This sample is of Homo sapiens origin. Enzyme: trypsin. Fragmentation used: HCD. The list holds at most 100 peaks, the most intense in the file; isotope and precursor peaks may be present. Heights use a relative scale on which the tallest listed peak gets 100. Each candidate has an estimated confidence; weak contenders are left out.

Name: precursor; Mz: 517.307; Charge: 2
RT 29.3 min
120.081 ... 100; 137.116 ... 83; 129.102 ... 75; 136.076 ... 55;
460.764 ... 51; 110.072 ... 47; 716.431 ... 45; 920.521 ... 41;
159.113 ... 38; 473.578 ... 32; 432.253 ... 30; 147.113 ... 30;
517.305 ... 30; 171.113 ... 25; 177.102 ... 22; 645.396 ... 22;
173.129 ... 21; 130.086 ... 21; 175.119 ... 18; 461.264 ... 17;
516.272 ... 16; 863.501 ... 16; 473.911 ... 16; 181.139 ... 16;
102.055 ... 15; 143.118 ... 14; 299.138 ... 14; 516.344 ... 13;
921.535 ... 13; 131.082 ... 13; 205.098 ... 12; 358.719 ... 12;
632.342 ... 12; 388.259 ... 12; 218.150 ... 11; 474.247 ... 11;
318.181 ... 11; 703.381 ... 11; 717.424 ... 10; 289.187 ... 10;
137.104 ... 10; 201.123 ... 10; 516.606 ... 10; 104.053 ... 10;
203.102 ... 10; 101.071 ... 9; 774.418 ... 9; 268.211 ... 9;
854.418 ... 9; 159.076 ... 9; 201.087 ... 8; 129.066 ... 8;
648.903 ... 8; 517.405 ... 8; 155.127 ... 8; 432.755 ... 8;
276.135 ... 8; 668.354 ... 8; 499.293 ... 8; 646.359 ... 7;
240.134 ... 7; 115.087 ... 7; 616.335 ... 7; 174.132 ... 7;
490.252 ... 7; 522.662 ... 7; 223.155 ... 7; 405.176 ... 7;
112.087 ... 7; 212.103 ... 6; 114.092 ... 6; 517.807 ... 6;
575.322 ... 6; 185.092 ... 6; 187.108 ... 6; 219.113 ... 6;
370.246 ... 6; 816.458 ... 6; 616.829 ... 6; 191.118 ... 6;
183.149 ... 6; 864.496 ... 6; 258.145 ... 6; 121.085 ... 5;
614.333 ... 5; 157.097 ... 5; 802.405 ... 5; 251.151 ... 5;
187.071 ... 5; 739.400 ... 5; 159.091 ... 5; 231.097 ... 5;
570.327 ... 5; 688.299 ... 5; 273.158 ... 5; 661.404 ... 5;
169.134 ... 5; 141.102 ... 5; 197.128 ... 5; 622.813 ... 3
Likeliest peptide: IGFAEKVAAK (prob. 99%)
Elemental formula: C48H80N12O13 | Matched intensity: 44% | Bonds covered: 8 of 9 | Order not shown by the fragments: E5-K6
Explained peaks: immonium E = 102.055 | immonium F = 120.081 | immonium F 13C = 121.085 | y1-H2O = 129.102 | y1-NH3 = 130.086 | a2 = 143.118 | y1 = 147.113 | b2 = 171.113 | y2-NH3 = 201.123 | y2 = 218.150 | GFA internal = 276.135 | y3 = 289.187 | b3 = 318.181 | y7^2 = 358.719 | y4-H2O = 370.246 | y4 = 388.259 | GFAE internal = 405.176 | y8^2 = 432.253 | y8^2 13C = 432.755 | y9^2 = 460.764 | y9^2 13C = 461.264 | prec^2 = 517.305 | prec^2 13C = 517.807 | y6 = 645.396 | b6 = 646.359 | y7 = 716.431 | b8 = 816.458 | y8 = 863.501 | y9 = 920.521